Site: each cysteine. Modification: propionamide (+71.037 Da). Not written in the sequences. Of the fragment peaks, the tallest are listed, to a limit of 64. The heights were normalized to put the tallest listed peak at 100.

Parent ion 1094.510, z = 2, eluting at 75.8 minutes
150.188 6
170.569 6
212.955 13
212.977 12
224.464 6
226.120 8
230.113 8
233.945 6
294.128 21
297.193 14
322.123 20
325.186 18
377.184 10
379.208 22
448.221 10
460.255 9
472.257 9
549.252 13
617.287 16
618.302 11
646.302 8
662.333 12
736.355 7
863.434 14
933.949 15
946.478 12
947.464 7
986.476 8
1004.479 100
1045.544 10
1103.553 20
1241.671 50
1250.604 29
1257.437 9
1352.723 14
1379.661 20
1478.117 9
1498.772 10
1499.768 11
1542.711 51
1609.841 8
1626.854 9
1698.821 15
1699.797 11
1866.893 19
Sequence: FCPAGVYEFVPVEQGDGFR, probability 90%
Formula: C101H142N24O29S; Calculated mass: 2187.0095 Da; Intensity explained: 56%; Cleavages seen: 8 of 18; Protein match: Electron transfer flavoprotein-ubiquinone oxidoreductase, mitochondrial (ETFDH, Q2KIG0); Protein positions: 560-578; Taxon: Bos taurus; Neutral mass: 2187.005 Da
Peak annotations:
mz,ion
226.120,PAG internal
294.128,a2
322.123,b2
325.186,PAGV internal
379.208,y3
617.287,y11-NH3²⁺
618.302,a6
646.302,b6
933.949,y17²⁺
986.476,y9-H2O
1004.479,y9
1103.553,y10
1250.604,y11
1379.661,y12
1542.711,y13
1698.821,y15
1866.893,y17
Likely co-fragmented peptide: ASAFALQEQPVVNAVIDDATK, charge 2, m/z 1094.07; its peaks: b3 230.113, b4 377.184, b5 448.221, y5 549.252, y6 662.333, y9 946.478, y12 1241.671, y14 1498.772

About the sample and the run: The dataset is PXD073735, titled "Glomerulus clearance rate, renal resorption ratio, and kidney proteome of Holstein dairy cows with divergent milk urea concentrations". This one is from Bos taurus. Sample conditions: strain: German Holstein; material: kidney cortex and medulla; medium: total mixed ration, 15% crude protein. Digestion was done with trypsin. The instrument was Q Exactive HF.